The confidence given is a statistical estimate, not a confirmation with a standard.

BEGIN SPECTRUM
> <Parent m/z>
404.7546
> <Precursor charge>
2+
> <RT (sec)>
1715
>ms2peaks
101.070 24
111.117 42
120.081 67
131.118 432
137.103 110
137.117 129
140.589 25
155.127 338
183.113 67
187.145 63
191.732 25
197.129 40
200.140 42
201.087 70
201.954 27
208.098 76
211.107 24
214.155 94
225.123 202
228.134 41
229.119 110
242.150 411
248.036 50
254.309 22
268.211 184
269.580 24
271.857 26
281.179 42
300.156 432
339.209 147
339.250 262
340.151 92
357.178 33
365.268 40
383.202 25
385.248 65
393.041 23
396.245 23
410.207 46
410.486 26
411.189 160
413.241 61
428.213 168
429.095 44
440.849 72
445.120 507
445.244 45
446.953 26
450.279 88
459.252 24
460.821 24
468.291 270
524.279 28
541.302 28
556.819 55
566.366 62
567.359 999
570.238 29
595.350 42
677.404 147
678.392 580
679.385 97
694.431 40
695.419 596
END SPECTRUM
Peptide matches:
1. LQVEAIK[Label:13C(6)15N(2)]: near certain
Molecular formula: C30[13C]6H65N7[15N]2O11; Calculated monoisotopic mass: 807.4946 Da; Precursor mass error: +0.1 ppm; Cleavages seen: 6 of 6; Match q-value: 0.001; Source protein: Aspartate carbamoyltransferase regulatory chain (pyrI, P0A7F5); Organism: Escherichia coli; Neutral mass: 807.495 Da
Annotation: 101.070 -> Imm-Q, 137.117 -> y(1)-H2O, 155.127 -> y(1), 200.140 -> internal QV-CO, 201.087 -> internal EA, 211.107 -> internal VE-H2O, 214.155 -> a(2), 225.123 -> b(2)-NH3, 228.134 -> internal QV, 229.119 -> internal VE, 242.150 -> b(2), 268.211 -> y(2), 300.156 -> internal VEA, 339.209 -> y(6)-H2O 2+, 339.250 -> y(3), 357.178 -> internal QVE, 396.245 -> parent-NH3 2+, 413.241 -> internal VEAI, 428.213 -> internal QVEA, 450.279 -> y(4)-H2O, 468.291 -> y(4), 541.302 -> b(5), 567.359 -> y(5), 677.404 -> y(6)-H2O, 678.392 -> y(6)-NH3, 695.419 -> y(6)

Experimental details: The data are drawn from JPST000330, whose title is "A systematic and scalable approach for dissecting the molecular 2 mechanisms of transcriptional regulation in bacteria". Sample organism: Escherichia coli. The study combines massively parallel reporter assays, DNA affinity chromatography with SILAC mass spectrometry, and information-theoretic modelling to dissect bacterial promoters in Escherichia coli. Promoter DNA regions, such as those of dgoR and purT, are used as baits to identify the transcription factors that bind them, with scrambled DNA as a control. Digestion enzyme: trypsin. Tandem mass spectra were obtained on LTQ Orbitrap Elite by means of HCD fragmentation.